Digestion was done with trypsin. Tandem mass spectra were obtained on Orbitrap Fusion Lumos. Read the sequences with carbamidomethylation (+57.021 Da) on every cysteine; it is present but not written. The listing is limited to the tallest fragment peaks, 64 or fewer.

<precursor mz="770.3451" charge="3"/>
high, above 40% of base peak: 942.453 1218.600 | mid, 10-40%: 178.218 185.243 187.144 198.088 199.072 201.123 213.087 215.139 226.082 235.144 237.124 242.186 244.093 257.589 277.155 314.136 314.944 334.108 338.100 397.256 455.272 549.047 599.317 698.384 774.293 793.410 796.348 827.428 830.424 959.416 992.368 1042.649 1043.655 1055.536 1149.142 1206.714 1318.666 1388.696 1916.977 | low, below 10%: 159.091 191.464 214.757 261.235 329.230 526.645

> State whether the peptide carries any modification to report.
Yes. Modification list: oxidation on M8.

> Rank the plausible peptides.
ENENTADM[Oxidation]AVYIDEVSDHLK (confidence 99%)

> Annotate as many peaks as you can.
ion	m/z
b2-H2O	226.082
y2-H2O	242.186
b2	244.093
int(YI)	277.155
int(ADM[Oxidation])	334.108
y3	397.256
y5	599.317
y6	698.384
b7	774.293
y7	827.428
y8	942.453
b9	992.368
y9	1055.536
y10	1218.600
y12	1388.696

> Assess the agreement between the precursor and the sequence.
The error is -1.3 ppm, given a calculated m/z of 770.3461.

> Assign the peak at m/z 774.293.
What appears at m/z 774.293 is b7, namely the first 7 residues (ENENTAD), charge 1+.

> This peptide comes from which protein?
Candidate beta-glycosidase glycoside hydrolase family 5 (Fjoh_1905, A5FIN0), residues 632 to 651.

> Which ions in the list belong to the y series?
y3, y5, y6, y7, y8, y9, y10 and y12.